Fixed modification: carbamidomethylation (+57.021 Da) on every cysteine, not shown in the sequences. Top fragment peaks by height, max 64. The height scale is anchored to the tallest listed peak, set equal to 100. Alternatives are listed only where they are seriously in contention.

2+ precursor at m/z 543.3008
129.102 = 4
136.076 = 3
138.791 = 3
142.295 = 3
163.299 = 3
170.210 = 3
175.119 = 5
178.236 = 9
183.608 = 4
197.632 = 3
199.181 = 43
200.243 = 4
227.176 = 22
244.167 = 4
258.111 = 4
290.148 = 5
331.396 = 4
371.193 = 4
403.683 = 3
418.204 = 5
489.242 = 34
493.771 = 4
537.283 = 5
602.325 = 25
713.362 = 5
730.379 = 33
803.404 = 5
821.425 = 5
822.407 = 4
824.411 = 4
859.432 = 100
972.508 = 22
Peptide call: ILEQIAQDR, probability 99%
Calculated monoisotopic mass: 1084.5877 Da
Explained intensity: 80%
Bond coverage: 8 of 8
Neutral mass: 1084.587 Da
Residues whose order the peaks leave open: none
Fragment assignments: 175.119 y1, 199.181 a2, 227.176 b2, 258.111 int EQ, 290.148 y2, 371.193 int LEQ, 418.204 y3, 489.242 y4, 602.325 y5, 713.362 y6-NH3, 730.379 y6, 859.432 y7, 972.508 y8

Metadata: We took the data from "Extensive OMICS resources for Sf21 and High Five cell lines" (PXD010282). Organisms in this study: Spodoptera frugiperda and Trichoplusia ni. Recorded for this sample: strain: High Five; material: cells; extract: tryptic peptides, high pH reversed-phase prefractionated; method: MaxQuant Andromeda peak list, HCD FTMS. The protein sample was treated with trypsin for digestion. Fragment peaks have been charge-reduced to 1+ wherever their charge could be determined.